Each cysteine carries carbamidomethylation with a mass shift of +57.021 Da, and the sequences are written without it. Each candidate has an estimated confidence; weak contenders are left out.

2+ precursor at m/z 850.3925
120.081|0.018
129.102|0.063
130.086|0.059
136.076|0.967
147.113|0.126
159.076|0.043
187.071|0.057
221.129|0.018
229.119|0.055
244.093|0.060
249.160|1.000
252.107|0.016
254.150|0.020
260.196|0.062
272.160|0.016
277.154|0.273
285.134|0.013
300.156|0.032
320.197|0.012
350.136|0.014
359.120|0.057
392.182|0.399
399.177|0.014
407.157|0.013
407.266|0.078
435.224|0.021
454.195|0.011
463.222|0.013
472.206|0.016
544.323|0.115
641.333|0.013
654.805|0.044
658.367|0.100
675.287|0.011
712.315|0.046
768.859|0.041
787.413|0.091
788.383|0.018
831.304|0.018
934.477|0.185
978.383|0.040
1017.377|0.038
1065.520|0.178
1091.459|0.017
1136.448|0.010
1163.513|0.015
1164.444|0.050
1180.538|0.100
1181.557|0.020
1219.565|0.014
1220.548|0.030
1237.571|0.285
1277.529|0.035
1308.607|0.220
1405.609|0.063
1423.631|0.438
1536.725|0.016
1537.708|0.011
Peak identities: 249.160 a2, 136.076 imm(Y), 1423.631 y12, 392.182 b3, 1237.571 y10, 277.154 b2, 1308.607 y11, 934.477 y7, 1065.520 y8, 147.113 y1, 544.323 y4, 658.367 y5, 1180.538 y9, 787.413 y6, 407.266 y3, 1405.609 y12-18, 129.102 y1-18, 260.196 y2, 244.093 internal EN, 130.086 y1-17, 187.071 internal DA, 359.120 internal DAGD, 229.119 internal LD, 712.315 y12(2+), 654.805 y11(2+), 159.076 internal DA-28, 768.859 y13(2+), 300.156 internal LDA, 1220.548 y10-17, 435.224 a4, 120.081 imm(F), 252.107 internal NH, 1536.725 y13, 1163.513 y9-17, 399.177 internal NHF, 1219.565 y10-18, 641.333 y5-17, 285.134 internal HF, 463.222 b4
Suggested sequence: YLDAGDMFENHFLK
Conf.: 99%
Modifications: none
Theoretical neutral mass: 1698.7712 Da
Matched intensity: 93%
Backbone bonds with an ion: 13 of 13
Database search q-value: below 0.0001
Protein: A-type ATP synthase subunit B (atpB, A0A060HSU8)
Position in protein: 406-419
Taxon: Nitrososphaera viennensis
Neutral mass: 1698.770 Da
Residues the ladder does not order: none

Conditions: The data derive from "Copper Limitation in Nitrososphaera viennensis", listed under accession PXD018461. Biological source: Nitrososphaera viennensis EN76. Experimental condition: strain: EN76; material: cells; treatment: copper limitation (TETA chelator); time: 13 days; extract: TRIzol protein extract. Proteins were proteolysed with trypsin. The instrument in this experiment was Q Exactive Plus. The peak lists were processed by MaxQuant, which moves fragments of known charge to their 1+ m/z.